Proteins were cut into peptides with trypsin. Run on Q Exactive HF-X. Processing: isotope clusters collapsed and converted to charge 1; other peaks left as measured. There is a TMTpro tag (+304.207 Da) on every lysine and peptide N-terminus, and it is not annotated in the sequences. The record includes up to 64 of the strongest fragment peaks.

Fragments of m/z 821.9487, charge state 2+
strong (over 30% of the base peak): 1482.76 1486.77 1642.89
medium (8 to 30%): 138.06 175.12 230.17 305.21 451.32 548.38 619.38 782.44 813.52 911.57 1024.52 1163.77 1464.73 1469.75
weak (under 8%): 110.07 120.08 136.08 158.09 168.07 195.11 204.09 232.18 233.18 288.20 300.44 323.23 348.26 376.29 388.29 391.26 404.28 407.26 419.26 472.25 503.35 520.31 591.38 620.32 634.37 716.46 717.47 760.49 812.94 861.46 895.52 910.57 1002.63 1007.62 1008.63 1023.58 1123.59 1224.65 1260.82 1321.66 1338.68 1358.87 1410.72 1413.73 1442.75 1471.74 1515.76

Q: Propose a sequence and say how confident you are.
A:
1. NTVYLQMNSLR: firm, 99%

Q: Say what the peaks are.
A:
136.08,immonium Y
158.09,y1-NH3
175.12,y1
288.20,y2
305.21,whole tag
391.26,a1
419.26,b1
472.25,y4-NH3
520.31,b2
591.38,a3
619.38,b3
620.32,y5
782.44,b4
812.94,parent-H2O^2
861.46,y7
895.52,b5
1023.58,b6
1024.52,y8
1123.59,y9
1224.65,y10
1642.89,parent

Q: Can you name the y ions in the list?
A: y1, y2, y5, y7, y8, y9 and y10.

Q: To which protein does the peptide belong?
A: Immunoglobulin alpha-2 heavy chain (P0DOX2), residues 76 to 86.